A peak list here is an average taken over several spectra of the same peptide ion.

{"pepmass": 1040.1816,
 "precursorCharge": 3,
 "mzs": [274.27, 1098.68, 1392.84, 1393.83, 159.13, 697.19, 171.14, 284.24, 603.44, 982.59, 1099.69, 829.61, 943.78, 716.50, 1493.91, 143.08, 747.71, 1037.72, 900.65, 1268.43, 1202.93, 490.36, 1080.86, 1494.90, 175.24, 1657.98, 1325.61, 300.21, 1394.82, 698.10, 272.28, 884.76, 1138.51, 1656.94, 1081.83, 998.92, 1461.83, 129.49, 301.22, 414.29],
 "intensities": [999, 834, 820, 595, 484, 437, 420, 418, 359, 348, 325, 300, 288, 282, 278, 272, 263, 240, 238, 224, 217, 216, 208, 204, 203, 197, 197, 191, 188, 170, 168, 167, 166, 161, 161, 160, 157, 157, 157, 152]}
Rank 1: AVLWNMENFQTQYTPEEHALIITDVR (prob. 99%)
Modified residues: none; Calculated mass: 3117.5230 Da; Bonds covered: 18 of 25; Residues the ladder does not order: A1-V2, N8-Q10, T11-Q12, P15-E17, T23-D24
What each peak is:
159.13: immonium W
171.14: b2+
175.24: y1+
274.27: y2+
284.24: b3+
490.36: y4+
603.44: y5+
697.19: y12++
716.50: y6+
747.71: y13++
829.61: y7+
900.65: y8+
943.78: y16++
1037.72: y9+
1138.51: y19++
1202.93: y20++
1268.43: y21++
1325.61: y22++
1392.84: y12+
1393.83: y12+ isotope
1493.91: y13+
1494.90: y13+ isotope
1656.94: y14+
1657.98: y14+ isotope

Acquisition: Organism: Zea mays. The fragmentation method was HCD. Fragment masses are of low resolution, good to about 0.5 m/z.